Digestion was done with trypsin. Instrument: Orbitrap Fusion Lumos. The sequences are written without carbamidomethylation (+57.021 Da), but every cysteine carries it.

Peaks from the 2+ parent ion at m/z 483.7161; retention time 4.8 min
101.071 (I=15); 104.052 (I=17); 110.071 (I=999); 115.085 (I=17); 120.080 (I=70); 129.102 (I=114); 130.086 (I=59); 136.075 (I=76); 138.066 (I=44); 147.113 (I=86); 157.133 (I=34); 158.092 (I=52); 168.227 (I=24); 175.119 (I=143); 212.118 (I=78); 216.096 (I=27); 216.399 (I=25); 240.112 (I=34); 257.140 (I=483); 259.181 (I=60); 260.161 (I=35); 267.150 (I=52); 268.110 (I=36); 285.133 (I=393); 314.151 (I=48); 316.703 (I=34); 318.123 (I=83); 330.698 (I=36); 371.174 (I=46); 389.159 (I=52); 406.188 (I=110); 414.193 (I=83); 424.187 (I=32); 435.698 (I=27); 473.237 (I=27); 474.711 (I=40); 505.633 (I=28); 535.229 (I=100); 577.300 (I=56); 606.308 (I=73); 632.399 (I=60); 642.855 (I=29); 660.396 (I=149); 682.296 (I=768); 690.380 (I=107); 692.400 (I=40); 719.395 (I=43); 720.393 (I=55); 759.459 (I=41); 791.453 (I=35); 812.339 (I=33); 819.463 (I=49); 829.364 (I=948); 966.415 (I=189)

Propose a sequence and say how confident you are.
HFFEACR
Match probability: 99%
Lower-ranked matches: none close

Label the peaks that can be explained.
  175.119 y1 +R
  406.188 y3 +AC
  535.229 y4 +E
  682.296 y5 +F
  829.364 y6 +F
  285.133 b2 +HF
  158.092 y1-NH3
  318.123 y2-NH3
  389.159 y3-NH3
  812.339 y6-NH3
  414.193 b3-H2O
  257.140 a2
  474.711 precursor-H2O^2
  424.187 internal FFE
  110.071 imm. H
  120.080 imm. F

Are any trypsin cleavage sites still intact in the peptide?
Missed cleavages: none.

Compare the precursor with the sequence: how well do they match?
The m/z should be 483.7162 in theory, so the error is -0.1 ppm.